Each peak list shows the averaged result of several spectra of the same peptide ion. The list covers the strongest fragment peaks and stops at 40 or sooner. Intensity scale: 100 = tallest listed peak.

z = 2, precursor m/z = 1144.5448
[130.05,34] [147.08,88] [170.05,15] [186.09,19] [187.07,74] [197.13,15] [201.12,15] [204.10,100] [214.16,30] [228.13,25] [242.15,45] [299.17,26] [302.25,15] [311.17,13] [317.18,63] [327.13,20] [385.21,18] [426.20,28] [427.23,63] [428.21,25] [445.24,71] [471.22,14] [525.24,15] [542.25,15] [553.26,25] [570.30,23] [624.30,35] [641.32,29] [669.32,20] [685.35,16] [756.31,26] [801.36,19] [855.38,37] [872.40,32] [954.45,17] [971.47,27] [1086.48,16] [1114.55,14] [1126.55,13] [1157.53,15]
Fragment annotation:
- y2+, 204.10
- y1+, 147.08
- b2+, 187.07
- y4+, 445.24
- y3+, 317.18
- y4-H2O+, 427.23
- int. QL, 242.15
- b9-NH3+, 855.38
- b7-NH3+, 624.30
- y1-NH3+, 130.05
- b9+, 872.40
- int. QL-CO, 214.16
- b7+, 641.32
- b10+, 971.47
- y3-H2O+, 299.17
- int. VQ, 228.13
- b6-NH3+, 553.26
- y4-NH3+, 428.21
- b6+, 570.30
- b8+, 801.36
- y2-H2O+, 186.09
- b4+, 385.21
- b10-NH3+, 954.45
- b11+, 1086.48
- int. TV, 201.12
- b12+, 1157.53
- y11-NH3+, 1114.55
First choice: GEVVNAAC[Carbamidomethyl]AVDAGSVDQTVQLGQ, probability 99%
Modifications: carbamidomethylation on C8
Molecular formula: C93H154N28O37S
Calculated mass: 2287.0750 Da
Explained intensity: 81%
Backbone bonds with an ion: 13 of 22
Protein: Type-1 fimbrial protein, A chain (fimA, P04128)
Location: 37-59
Protein's organism: Escherichia coli
Order not shown by the fragments: G1-E2, N5-A6, G13-V19

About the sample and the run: Sample organism: Escherichia coli. Fragmentation: HCD.